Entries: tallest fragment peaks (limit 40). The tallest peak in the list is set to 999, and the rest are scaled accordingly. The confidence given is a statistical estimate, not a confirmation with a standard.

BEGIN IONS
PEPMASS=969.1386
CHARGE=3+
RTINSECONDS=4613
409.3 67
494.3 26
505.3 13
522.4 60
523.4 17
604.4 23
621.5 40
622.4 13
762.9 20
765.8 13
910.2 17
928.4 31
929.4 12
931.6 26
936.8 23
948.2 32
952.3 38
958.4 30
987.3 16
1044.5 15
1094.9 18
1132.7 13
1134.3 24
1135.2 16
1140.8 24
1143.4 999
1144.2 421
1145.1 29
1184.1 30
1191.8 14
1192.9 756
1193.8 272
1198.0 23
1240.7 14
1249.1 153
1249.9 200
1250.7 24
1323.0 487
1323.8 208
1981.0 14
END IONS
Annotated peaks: 1143.4 = y20++; 1192.9 = y21++; 1323.0 = y23++; 1249.1 = y22++; 409.3 = b3+; 522.4 = b4+; 621.5 = b5+; 928.4 = y8+; 494.3 = a4+; 1134.3 = y20-H2O++; 1140.8 = y10+; 604.4 = b5-NH3+; 523.4 = b4+ isotope; 622.4 = b5+ isotope; 929.4 = y8+ isotope
Ranked matches:
- NM(ox)FIVPTDEELANFKPDFVVYN(deam)ASK (75%)

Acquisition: Conditions of this sample: medium: YCFA medium. enzyme=trypsin. Peptide fragmentation: CID. Fragments were measured at unit resolution, so match them within 0.5 m/z.